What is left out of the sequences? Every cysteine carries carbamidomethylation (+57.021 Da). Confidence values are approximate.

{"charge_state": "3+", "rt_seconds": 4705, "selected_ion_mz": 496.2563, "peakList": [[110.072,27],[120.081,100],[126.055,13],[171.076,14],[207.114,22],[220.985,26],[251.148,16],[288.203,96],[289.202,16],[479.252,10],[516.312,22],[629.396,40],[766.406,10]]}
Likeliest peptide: ESFEDLHLLDLR (high)
PTMs: none; Formula: C66H103N17O22; Mass error: +0.5 ppm; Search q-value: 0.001; From protein: DNA mismatch repair protein MutS (mutS, Q04I96); Protein's organism: Streptococcus pneumoniae; Residues whose order the peaks leave open: E1-H7, L9-D10, L11-R12
Ion assignments: 288.203 y2, 516.312 y4, 629.396 y5, 251.148 internal LH, 110.072 imm(H), 120.081 imm(F)

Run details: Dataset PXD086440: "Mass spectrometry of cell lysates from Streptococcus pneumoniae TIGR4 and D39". Species in the dataset: Streptococcus pneumoniae TIGR4 and Streptococcus pneumoniae D39. Digestion of the proteins employed trypsin. Analysis was carried out on Q Exactive HF.